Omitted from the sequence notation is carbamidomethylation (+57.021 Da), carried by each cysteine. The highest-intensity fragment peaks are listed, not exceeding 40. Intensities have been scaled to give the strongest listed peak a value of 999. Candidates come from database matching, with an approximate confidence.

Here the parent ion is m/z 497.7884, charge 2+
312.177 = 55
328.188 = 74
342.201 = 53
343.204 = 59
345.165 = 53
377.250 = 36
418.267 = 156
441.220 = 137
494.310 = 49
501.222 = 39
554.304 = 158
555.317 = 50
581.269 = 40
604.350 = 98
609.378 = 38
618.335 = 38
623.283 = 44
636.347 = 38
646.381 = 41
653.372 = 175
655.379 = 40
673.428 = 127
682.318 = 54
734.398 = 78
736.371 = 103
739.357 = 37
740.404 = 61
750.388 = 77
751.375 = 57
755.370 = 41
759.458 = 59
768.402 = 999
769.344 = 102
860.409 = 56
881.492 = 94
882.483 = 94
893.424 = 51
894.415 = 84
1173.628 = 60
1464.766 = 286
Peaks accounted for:
mz,ion
312.177,y2 +HR
441.220,y3 +E
554.304,y4 +I
653.372,y5 +V
768.402,y6 +D
342.201,b3 +LID
636.347,y5-NH3
750.388,y6-H2O
751.375,y6-NH3
328.188,int(IDV)
Interpretation: LIDVIEHR [confident, 99%]
Modified residues: none
Elemental formula: C44H75N13O13
Calculated monoisotopic mass: 993.5607 Da
Precursor error: +1.5 ppm
Matched intensity: 46%
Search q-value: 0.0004
Protein match: Golgi-associated kinase 1B (GASK1B, Q6UWH4)
Position in protein: 492-499
Species: Homo sapiens
Measured neutral mass: 993.562 Da

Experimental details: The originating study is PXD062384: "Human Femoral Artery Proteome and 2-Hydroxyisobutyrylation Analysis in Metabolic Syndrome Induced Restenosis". Species: Homo sapiens. enzyme=trypsin. Spectrometer: timsTOF Pro. The software merged each recognised isotope cluster into one peak at charge 1.